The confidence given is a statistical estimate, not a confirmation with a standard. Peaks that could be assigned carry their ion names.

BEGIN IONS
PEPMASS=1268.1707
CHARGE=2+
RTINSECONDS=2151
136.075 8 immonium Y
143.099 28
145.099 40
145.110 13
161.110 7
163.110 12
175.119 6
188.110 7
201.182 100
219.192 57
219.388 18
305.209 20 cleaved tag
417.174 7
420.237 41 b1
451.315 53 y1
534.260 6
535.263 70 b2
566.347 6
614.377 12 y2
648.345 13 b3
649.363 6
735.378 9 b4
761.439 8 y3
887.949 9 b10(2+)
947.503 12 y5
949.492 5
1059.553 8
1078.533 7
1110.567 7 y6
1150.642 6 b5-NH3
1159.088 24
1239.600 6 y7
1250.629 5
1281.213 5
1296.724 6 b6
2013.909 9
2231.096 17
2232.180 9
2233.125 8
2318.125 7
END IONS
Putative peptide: (itraq8)-DDISK(itraq8)EEYGEFYK(itraq8)
Chance of being right: 0.99
PTMs: an iTRAQ 8-plex tag on the N-terminus, an iTRAQ 8-plex tag on K5 and an iTRAQ 8-plex tag on K13 | Elemental formula: C94[13C]21H175N24[15N]3O36 | Explained intensity: 40% | Bonds covered: 10 of 12 | Measured neutral mass: 2534.327 Da

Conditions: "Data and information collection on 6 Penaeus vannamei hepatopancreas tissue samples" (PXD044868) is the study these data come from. Organism: Penaeus vannamei. The proteins underwent trypsin digestion. The mass spectrometer used for acquisition was Q Exactive HF.